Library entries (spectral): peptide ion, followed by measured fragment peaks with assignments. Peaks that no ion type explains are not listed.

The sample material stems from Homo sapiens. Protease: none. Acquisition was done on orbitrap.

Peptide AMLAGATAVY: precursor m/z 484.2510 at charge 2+
```
m/z: 72.08 | height: 92.2 | id: V immonium
m/z: 74.06 | height: 5.8 | id: T immonium
m/z: 86.10 | height: 64.4 | id: L/I immonium
m/z: 104.05 | height: 2.1 | id: M immonium
m/z: 136.08 | height: 68.5 | id: Y immonium
m/z: 155.08 | height: 3.5 | id: AT-H2O internal
m/z: 173.09 | height: 4.9 | id: AT internal
m/z: 175.09 | height: 21.9 | id: a2
m/z: 182.08 | height: 100.0 | id: y1
m/z: 203.09 | height: 20.8 | id: b2
m/z: 242.15 | height: 2.3 | id: LAG internal
m/z: 272.16 | height: 4.1 | id: TAV internal
m/z: 281.15 | height: 8.8 | id: y2
m/z: 301.15 | height: 5.9 | id: AGAT internal
m/z: 316.17 | height: 9.2 | id: b3
m/z: 387.20 | height: 4.9 | id: b4
m/z: 497.26 | height: 1.9 | id: b6-H2O
m/z: 515.27 | height: 6.8 | id: b6
m/z: 598.30 | height: 17.9 | id: b7-H2O
m/z: 616.31 | height: 4.3 | id: b7
m/z: 669.34 | height: 10.9 | id: b8-H2O
m/z: 687.36 | height: 2.0 | id: b8
```
Confidence in the match: secure

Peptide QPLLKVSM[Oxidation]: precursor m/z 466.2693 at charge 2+
```
m/z: 70.07 | height: 37.5 | id: P immonium
m/z: 72.08 | height: 26.3 | id: V immonium
m/z: 84.05 | height: 7.3 | id: Q-NH3 immonium
m/z: 84.08 | height: 51.1 | id: K-NH3 immonium
m/z: 86.10 | height: 100.0 | id: L/I immonium
m/z: 101.07 | height: 3.9 | id: a1
m/z: 102.06 | height: 6.2 | id: y1-CH4SO
m/z: 104.05 | height: 3.1 | id: M immonium
m/z: 189.09 | height: 12.4 | id: y2-CH4SO
m/z: 208.11 | height: 20.5 | id: b2-H2O
m/z: 209.09 | height: 30.6 | id: b2-NH3
m/z: 235.08 | height: 6.4 | id: y2-H2O
m/z: 242.19 | height: 6.1 | id: LK internal
m/z: 253.09 | height: 36.4 | id: y2
m/z: 322.18 | height: 3.4 | id: b3-NH3
m/z: 352.16 | height: 6.5 | id: y3
m/z: 355.27 | height: 3.6 | id: LLK internal
m/z: 374.74 | height: 3.1 | id: b7-H2O^2+
m/z: 434.28 | height: 4.9 | id: b4-H2O
m/z: 435.26 | height: 3.5 | id: b4-NH3
m/z: 454.34 | height: 10.9 | id: LLKV internal
m/z: 462.24 | height: 3.4 | id: y4-H2O
m/z: 480.25 | height: 31.0 | id: y4
m/z: 529.34 | height: 3.0 | id: y5-CH4SO
m/z: 562.37 | height: 17.7 | id: b5-H2O
m/z: 593.33 | height: 24.5 | id: y5
m/z: 661.44 | height: 4.7 | id: b6-H2O
m/z: 662.43 | height: 8.2 | id: b6-NH3
m/z: 706.42 | height: 21.0 | id: y6
m/z: 748.48 | height: 3.9 | id: b7-H2O
```
Confidence in the match: secure

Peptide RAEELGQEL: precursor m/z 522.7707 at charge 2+
```
m/z: 84.05 | height: 32.2 | id: E-H2O immonium
m/z: 86.10 | height: 95.8 | id: L/I immonium
m/z: 101.07 | height: 18.2 | id: Q immonium
m/z: 102.06 | height: 42.8 | id: E immonium
m/z: 132.10 | height: 51.5 | id: y1
m/z: 186.09 | height: 23.3 | id: GQ internal
m/z: 243.13 | height: 71.0 | id: y2-H2O
m/z: 258.11 | height: 7.4 | id: QE internal
m/z: 261.15 | height: 7.4 | id: y2
m/z: 315.13 | height: 5.5 | id: GQE internal
m/z: 357.19 | height: 6.8 | id: b3
m/z: 458.24 | height: 6.3 | id: a4
m/z: 486.23 | height: 57.1 | id: b4
m/z: 571.32 | height: 20.0 | id: a5
m/z: 581.31 | height: 6.1 | id: b5-H2O
m/z: 599.32 | height: 81.2 | id: b5
m/z: 628.34 | height: 3.9 | id: a6
m/z: 656.34 | height: 56.0 | id: b6
m/z: 756.40 | height: 37.0 | id: a7
m/z: 784.40 | height: 100.0 | id: b7
m/z: 885.44 | height: 19.2 | id: a8
m/z: 913.44 | height: 43.0 | id: b8
```
Confidence in the match: secure